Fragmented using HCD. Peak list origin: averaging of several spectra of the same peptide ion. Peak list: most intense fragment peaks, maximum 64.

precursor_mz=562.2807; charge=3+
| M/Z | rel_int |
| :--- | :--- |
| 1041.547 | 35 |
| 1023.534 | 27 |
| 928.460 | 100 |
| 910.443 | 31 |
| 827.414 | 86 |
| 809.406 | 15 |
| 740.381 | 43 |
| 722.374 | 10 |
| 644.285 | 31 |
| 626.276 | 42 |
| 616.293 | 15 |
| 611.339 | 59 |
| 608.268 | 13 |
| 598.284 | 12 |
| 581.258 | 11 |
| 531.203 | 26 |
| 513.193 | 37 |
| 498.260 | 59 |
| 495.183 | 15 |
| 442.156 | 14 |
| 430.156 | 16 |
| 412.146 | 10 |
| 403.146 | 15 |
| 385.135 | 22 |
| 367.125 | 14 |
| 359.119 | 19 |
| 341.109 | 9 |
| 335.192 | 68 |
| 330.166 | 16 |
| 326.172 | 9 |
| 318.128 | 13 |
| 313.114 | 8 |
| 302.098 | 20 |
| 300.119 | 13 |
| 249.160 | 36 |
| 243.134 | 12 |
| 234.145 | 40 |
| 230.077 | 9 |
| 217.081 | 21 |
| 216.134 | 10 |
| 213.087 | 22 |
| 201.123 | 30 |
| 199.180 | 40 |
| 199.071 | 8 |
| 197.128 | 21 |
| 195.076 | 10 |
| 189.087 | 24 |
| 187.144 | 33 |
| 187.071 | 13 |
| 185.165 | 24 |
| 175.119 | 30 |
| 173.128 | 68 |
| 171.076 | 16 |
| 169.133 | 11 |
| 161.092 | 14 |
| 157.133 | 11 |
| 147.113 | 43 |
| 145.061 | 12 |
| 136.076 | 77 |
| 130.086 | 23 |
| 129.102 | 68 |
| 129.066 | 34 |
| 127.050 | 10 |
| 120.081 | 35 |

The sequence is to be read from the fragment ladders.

A neutral mass of 1683.820 Da follows from the precursor at m/z 562.2807 with charge 3+.

From the C-terminus, the y series, with water plus one proton (19.018) as its origin:
y1 147.113: +128.095 = K
y2 234.145: +87.032 = S
y3 335.192: +101.047 = T
y4 498.260: +163.068 = Y
y5 611.339: +113.079 = L/I
y6 740.381: +129.042 = E
y7 827.414: +87.033 = S
y8 928.460: +101.046 = T
y9 1041.547: +113.087 = L/I
From the final y ion to the whole peptide (MH+): 643.28 = an unresolved gap

Take a proton (1.007) as the start and read the b series from the N-terminus:
b ion 129.066: +128.059 = perhaps Q, or A + G (order unknown)
b ion 430.156: +301.090 = perhaps D + W (order unknown)
b ion 531.203: +101.047 = T
b ion 644.285: +113.082 = L/I

So far the sequence reads <128.059><301.090>TLLTSELYTSK, with masses in place of the unread parts. L = Leu or Ile.

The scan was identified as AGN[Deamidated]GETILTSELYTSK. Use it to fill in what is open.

The gap of 128.059 is AG, calculated 128.059.
The gap of 301.090 is N[Deamidated]GE, calculated 301.091.
The peptide's calculated mass is 1683.820 Da.

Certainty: 99%
Ions assigned: b(2) at 129.066, y(1)-H2O at 129.102, y(1)-NH3 at 130.086, imm(Y) at 136.076, y(1) at 147.113, internal-TS-CO at 161.092, internal-TS-H2O at 171.076, internal-GE at 187.071, internal-TS at 189.087, internal-SE-H2O at 199.071, y(2)-H2O at 216.134, internal-SE at 217.081, internal-GN[Deamidated]G at 230.077, y(2) at 234.145, internal-EL at 243.134, internal-TSE-H2O at 300.119, internal-N[Deamidated]GE at 302.098, internal-TSE at 318.128, internal-SEL at 330.166, y(3) at 335.192, internal-GN[Deamidated]GE at 359.119, internal-N[Deamidated]GET at 403.146, b(5)-H2O at 412.146, b(5) at 430.156, y(4) at 498.260, b(6)-H2O at 513.193, b(6) at 531.203, y(5) at 611.339, a(7) at 616.293, b(7)-H2O at 626.276, b(7) at 644.285, y(6)-H2O at 722.374, y(6) at 740.381, y(7)-H2O at 809.406, y(7) at 827.414, y(8)-H2O at 910.443, y(8) at 928.460, y(9)-H2O at 1023.534, y(9) at 1041.547